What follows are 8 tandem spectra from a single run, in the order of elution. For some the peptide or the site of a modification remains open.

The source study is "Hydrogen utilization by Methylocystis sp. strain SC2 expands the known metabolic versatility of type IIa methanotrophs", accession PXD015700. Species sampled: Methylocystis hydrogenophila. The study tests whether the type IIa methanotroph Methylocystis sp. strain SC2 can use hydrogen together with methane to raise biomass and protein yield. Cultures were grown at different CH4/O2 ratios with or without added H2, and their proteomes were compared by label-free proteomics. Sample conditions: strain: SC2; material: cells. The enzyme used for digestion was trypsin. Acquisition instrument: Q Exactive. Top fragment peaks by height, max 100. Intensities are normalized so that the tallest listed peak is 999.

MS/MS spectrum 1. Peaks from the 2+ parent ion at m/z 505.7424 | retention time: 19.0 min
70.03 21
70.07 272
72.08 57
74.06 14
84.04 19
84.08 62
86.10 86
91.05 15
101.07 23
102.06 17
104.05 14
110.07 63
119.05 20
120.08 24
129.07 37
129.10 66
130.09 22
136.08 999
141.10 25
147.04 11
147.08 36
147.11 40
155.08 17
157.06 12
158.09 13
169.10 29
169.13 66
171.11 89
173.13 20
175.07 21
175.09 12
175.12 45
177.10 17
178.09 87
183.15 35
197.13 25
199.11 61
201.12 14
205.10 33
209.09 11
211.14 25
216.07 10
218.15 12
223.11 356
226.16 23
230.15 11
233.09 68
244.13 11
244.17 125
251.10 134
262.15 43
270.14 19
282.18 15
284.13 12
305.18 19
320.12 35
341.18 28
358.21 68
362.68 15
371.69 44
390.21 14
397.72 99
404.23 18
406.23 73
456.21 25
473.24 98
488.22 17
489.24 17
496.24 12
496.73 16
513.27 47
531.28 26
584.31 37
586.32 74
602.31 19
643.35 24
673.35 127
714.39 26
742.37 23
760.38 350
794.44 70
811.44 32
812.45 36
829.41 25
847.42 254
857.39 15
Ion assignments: none made
Assignment: unassigned

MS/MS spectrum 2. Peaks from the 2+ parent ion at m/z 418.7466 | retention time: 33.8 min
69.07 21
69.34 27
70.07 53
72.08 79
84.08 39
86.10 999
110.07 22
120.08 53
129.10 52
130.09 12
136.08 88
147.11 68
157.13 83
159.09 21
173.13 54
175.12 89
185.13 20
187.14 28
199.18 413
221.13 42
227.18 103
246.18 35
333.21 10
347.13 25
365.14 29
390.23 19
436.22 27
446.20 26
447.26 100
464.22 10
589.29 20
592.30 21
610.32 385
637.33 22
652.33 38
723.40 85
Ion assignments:
147.11 → y1 +K
246.18 → y2 +V
333.21 → y3 +S
610.32 → y6 +YGG
723.40 → y7 +L
227.18 → b2 +IL
390.23 → b3 +Y
447.26 → b4 +G
129.10 → y1-H2O
130.09 → y1-NH3
592.30 → y6-H2O
199.18 → a2
365.14 → int YGGS
72.08 → imm V
84.08 → imm K-NH3
86.10 → imm L/I
136.08 → imm Y
Assignment: ILYGGSVK
Conf.: confident
Other possibilities: none
Error: -2.0 ppm
Share of listed intensity explained: 79%
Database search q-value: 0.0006

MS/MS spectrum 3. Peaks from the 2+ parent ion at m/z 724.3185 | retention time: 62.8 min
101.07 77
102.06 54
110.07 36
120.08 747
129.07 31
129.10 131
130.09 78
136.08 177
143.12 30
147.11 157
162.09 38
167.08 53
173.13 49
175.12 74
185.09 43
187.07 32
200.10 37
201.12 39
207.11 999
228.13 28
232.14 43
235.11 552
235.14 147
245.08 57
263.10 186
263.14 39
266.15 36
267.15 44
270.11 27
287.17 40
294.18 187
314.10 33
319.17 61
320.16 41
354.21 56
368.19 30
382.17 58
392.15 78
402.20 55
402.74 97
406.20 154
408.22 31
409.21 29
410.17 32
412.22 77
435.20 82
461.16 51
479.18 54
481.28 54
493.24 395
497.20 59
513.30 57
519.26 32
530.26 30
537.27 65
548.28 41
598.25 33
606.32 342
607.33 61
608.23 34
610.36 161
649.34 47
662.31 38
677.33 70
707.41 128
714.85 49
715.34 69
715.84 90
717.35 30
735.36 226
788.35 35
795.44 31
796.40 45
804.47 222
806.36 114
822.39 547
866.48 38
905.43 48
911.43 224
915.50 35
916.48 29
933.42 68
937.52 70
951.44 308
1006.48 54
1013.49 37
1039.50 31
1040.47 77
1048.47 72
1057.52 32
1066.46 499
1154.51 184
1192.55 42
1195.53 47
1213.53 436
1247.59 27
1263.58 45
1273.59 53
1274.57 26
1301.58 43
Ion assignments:
175.12 → y1 +R
232.14 → y2 +G
319.17 → y3 +S
406.20 → y4 +S
493.24 → y5 +S
606.32 → y6 +L
735.36 → y7 +E
822.39 → y8 +S
951.44 → y9 +E
1066.46 → y10 +D
1213.53 → y11 +F
235.11 → b2 +SF
382.17 → b3 +F
497.20 → b4 +D
717.35 → y7-H2O
933.42 → y9-H2O
1195.53 → y11-H2O
207.11 → a2
173.13 → int LS-CO
201.12 → int LS
245.08 → int DE
263.10 → int FD
392.15 → int FDE
410.17 → int FFD
102.06 → imm E
120.08 → imm F
Assignment: SFFDESELSSSGR
Conf.: confident
Other possibilities: none
Error: -2.7 ppm
Share of listed intensity explained: 56%
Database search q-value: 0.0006

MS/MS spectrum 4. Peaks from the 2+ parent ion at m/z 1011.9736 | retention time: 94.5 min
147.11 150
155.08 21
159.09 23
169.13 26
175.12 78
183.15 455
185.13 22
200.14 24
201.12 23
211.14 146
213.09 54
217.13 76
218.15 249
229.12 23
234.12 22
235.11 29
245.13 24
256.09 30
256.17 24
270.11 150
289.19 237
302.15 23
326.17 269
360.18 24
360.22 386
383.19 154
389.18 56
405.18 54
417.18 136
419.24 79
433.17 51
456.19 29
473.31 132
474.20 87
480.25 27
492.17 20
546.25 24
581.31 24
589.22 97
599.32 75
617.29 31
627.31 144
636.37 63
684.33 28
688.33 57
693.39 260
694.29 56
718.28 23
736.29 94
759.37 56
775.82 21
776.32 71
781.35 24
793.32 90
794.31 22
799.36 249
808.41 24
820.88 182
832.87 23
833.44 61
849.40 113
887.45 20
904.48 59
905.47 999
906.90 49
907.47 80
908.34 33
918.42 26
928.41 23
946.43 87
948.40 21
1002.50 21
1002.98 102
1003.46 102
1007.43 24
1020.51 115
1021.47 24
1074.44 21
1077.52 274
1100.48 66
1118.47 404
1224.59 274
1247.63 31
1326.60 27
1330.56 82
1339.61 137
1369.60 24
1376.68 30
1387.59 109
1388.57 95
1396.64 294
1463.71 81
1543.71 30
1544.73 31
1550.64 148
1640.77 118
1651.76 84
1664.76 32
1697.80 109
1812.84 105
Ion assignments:
147.11 → y1 +K
218.15 → y2 +A
289.19 → y3 +A
360.22 → y4 +A
473.31 → y5 +I
636.37 → y6 +Y
693.39 → y7 +G
808.41 → y8 +D
905.47 → y9 +P
1020.51 → y10 +D
1077.52 → y11 +G
1224.59 → y12 +F
1339.61 → y13 +D
1396.64 → y14 +G
1543.71 → y15 +F
1640.77 → y16 +P
820.88 → y16(2+)
1697.80 → y17 +G
849.40 → y17(2+)
906.90 → y18(2+) +D
211.14 → b2 +PI
326.17 → b3 +D
383.19 → b4 +G
480.25 → b5 +P
627.31 → b6 +F
684.33 → b7 +G
799.36 → b8 +D
946.43 → b9 +F
1003.46 → b10 +G
1118.47 → b11 +D
1330.56 → b13 +PD
1387.59 → b14 +G
1550.64 → b15 +Y
200.14 → y2-H2O
201.12 → y2-NH3
1002.50 → y10-H2O
781.35 → b8-H2O
1100.48 → b11-H2O
183.15 → a2
599.32 → a6
1002.98 → p-H2O(2+)
155.08 → int GP
185.13 → int IA
213.09 → int DP
217.13 → int PF-CO
229.12 → int ID
245.13 → int PF
256.17 → int IAA
270.11 → int DGP
302.15 → int GPF
417.18 → int DGPF
433.17 → int PDGY
Assignment: PIDGPFGDFGDPDGYIAAAK
Conf.: confident
Other possibilities: none
Error: -2.2 ppm
Share of listed intensity explained: 78%
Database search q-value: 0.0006

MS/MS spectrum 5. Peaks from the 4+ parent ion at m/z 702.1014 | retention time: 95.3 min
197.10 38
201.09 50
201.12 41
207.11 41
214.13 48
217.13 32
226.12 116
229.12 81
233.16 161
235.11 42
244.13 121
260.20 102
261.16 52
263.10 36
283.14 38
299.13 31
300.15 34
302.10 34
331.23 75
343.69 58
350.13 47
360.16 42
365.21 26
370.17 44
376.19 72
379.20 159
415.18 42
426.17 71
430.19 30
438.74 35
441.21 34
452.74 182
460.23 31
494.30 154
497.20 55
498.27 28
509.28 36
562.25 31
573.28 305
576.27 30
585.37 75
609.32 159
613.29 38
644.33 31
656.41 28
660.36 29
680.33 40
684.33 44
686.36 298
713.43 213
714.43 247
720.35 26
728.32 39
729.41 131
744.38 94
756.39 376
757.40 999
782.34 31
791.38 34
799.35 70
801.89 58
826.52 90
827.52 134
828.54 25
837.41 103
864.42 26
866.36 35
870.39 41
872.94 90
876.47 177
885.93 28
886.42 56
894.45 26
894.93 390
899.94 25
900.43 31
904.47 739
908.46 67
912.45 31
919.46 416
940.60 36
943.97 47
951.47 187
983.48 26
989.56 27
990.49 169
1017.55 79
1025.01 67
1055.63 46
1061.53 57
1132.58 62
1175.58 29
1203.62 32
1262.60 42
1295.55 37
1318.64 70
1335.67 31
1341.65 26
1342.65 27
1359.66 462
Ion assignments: none made
Assignment: no reliable match

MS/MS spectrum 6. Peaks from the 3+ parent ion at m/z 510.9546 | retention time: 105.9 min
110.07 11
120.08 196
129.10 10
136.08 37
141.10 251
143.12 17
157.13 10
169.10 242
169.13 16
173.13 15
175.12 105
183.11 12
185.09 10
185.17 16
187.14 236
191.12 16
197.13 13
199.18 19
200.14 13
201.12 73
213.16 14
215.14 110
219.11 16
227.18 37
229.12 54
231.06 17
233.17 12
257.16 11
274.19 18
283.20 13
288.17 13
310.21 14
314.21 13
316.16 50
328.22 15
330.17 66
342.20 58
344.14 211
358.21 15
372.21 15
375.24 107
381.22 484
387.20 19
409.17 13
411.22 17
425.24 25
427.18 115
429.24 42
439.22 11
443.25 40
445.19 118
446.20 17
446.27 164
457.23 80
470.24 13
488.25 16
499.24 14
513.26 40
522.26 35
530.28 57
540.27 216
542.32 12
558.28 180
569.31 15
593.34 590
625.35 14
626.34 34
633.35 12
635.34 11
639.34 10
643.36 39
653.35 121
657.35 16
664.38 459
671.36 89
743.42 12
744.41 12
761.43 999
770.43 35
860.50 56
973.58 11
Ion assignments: none made
Assignment: no peptide assigned

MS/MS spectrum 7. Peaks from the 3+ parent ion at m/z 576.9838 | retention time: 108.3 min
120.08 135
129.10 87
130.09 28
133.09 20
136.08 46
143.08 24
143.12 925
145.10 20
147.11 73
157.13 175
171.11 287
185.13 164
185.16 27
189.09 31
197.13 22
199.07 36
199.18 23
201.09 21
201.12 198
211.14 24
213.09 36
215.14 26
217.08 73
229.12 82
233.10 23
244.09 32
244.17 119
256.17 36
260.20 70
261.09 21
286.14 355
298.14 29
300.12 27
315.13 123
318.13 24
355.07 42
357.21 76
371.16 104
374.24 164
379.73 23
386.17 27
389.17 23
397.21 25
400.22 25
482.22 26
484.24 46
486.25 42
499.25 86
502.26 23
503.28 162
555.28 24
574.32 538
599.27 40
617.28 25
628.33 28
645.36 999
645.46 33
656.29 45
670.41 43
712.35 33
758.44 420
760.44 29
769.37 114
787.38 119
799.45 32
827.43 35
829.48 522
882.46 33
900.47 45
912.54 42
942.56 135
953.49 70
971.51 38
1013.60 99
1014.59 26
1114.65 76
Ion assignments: none made
Assignment: unassigned

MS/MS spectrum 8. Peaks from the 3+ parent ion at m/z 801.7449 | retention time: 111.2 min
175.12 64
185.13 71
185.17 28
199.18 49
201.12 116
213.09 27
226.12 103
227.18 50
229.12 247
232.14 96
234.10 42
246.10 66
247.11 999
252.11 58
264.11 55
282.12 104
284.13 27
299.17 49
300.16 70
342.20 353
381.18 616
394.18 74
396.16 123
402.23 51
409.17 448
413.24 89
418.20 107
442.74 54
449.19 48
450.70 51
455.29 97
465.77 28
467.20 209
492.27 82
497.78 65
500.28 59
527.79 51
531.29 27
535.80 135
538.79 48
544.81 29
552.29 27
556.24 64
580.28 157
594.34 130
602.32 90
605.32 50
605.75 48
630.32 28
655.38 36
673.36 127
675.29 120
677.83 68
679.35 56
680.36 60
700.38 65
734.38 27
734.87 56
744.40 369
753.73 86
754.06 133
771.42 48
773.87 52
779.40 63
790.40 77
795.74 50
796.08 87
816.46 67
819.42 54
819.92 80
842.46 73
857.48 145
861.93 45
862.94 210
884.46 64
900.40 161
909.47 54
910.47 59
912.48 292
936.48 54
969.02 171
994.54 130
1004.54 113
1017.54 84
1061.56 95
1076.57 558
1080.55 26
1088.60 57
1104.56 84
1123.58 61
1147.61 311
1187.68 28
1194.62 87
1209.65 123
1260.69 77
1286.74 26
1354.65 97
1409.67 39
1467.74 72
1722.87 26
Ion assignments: none made
Assignment: no reliable match